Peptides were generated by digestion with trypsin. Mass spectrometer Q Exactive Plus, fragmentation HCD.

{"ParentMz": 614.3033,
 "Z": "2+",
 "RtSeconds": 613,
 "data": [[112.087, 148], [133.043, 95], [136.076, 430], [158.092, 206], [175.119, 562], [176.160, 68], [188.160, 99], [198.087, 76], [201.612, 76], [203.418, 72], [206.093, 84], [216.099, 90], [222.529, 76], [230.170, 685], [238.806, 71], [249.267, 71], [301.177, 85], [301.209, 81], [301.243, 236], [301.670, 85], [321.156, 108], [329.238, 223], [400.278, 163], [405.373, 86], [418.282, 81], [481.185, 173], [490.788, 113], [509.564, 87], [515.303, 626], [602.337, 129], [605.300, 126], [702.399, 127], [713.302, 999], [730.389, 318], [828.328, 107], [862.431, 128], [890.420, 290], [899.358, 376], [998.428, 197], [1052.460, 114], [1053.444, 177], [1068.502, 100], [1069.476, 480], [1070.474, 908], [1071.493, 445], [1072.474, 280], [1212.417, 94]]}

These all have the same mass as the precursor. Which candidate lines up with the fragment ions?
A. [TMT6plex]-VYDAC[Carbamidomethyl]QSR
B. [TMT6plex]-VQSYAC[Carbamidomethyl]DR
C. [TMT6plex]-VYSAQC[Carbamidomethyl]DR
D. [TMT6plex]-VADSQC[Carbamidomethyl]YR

[TMT6plex]-VADSQC[Carbamidomethyl]YR, choice D.

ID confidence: 0.99
Assigned peaks: 713.302 -> y(5) | 230.170 -> whole tag | 515.303 -> b(3) | 175.119 -> y(1) | 136.076 -> imm(Y) | 899.358 -> y(7) | 730.389 -> b(5) | 890.420 -> b(6) | 301.243 -> a(1) | 329.238 -> b(1) | 158.092 -> y(1)-17 | 481.185 -> y(3)-17 | 400.278 -> b(2) | 112.087 -> imm(R-17) | 602.337 -> b(4) | 862.431 -> a(6) | 702.399 -> a(5) | 605.300 -> precursor-18^2+ | 321.156 -> y(2)-17 | 828.328 -> y(6) | 133.043 -> imm(C(cam)) | 216.099 -> SQ internal | 198.087 -> SQ-18 internal